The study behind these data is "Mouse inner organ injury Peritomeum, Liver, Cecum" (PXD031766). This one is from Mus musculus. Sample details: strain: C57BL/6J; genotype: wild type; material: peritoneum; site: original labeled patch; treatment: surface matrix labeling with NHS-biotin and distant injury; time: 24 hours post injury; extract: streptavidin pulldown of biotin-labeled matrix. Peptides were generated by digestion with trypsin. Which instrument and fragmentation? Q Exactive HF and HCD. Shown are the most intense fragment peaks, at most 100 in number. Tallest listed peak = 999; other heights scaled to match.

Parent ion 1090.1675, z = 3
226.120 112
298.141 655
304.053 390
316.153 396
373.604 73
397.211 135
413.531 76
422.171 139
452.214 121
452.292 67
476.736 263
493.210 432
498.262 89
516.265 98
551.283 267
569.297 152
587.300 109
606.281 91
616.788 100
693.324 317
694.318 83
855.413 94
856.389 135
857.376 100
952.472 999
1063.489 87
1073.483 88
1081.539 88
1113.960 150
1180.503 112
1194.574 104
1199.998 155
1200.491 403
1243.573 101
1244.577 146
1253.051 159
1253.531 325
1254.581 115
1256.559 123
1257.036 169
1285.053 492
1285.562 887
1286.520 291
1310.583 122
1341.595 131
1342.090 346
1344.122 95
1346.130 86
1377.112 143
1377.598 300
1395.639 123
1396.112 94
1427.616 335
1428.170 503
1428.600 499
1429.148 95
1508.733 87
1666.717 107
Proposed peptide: DVTVTAIGIGDM(ox)FHETHESENLYSIAC(cam)DK
P(correct): 0.70
Competing matches: DVTVTAIGIGDMFH(ox)ETHESENLYSIAC(cam)DK (prob. 0.15); DVTVTAIGIGDMFHETH(ox)ESENLYSIAC(cam)DK (prob. 0.10)
Measured neutral mass: 3267.481 Da
Fragment annotation (first sequence): 298.141 (b3-H2O), 316.153 (b3), 397.211 (b4-H2O), 422.171 (y3), 493.210 (y4), 498.262 (b5-H2O), 516.265 (b5), 569.297 (b6-H2O), 587.300 (b6), 606.281 (y5), 693.324 (y6), 856.389 (y7), 1113.960 (y18(2+)), 1199.998 (y20(2+)), 1200.491 (y20(2+) iso1), 1253.051 (y22-CH4SO(2+)), 1256.559 (y21(2+)), 1285.053 (y22(2+)), 1285.562 (y22(2+) iso1), 1341.595 (y23(2+)), 1342.090 (y23(2+) iso1), 1377.112 (y24(2+)), 1395.639 (y25-CH4SO(2+)), 1427.616 (y25(2+)), 1666.717 (y14)